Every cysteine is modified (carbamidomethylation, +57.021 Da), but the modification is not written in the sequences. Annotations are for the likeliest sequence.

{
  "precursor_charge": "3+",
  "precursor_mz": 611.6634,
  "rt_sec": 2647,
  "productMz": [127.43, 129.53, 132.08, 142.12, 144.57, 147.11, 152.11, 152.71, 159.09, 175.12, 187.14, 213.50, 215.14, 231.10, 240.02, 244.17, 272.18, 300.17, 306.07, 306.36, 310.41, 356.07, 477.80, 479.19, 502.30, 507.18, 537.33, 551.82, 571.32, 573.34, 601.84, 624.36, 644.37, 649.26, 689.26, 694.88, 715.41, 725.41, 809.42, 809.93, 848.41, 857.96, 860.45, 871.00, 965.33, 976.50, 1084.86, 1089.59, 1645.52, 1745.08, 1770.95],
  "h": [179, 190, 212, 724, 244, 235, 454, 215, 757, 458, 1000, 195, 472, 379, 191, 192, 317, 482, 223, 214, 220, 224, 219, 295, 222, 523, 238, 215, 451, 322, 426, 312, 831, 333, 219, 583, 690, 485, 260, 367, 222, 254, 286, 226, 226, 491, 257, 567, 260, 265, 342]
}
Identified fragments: y1 at 147.11, y2 at 244.17, y4 at 537.33, y5 at 624.36, y6 at 725.41, y8 at 976.50, y9 at 1089.59, y10²⁺ at 601.84, y11²⁺ at 694.88, y13²⁺ at 809.93, y14²⁺ at 860.45, b2 at 215.14, a2 at 187.14, imm W at 159.09
What it could be:
- LTTEWLLNHTSHRPK | 99%
Intensity explained: 35%
Backbone bonds with an ion: 11 of 14
Protein match: Purine nucleoside phosphorylase (pnp4b, A0A8P4GNP7)
Protein positions: 17-31
Protein's organism: Dicentrarchus labrax
Observed mass: 1831.968 Da

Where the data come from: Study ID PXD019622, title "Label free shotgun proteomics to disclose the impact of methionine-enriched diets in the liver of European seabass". Organism(s): Dicentrarchus labrax. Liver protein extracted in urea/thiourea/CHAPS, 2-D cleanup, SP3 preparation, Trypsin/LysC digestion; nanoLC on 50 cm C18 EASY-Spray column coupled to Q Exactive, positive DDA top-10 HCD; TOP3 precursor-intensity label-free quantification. Conditions of this sample: material: liver; time: 85 days of feeding. The digesting enzyme was trypsin. Run on Q Exactive.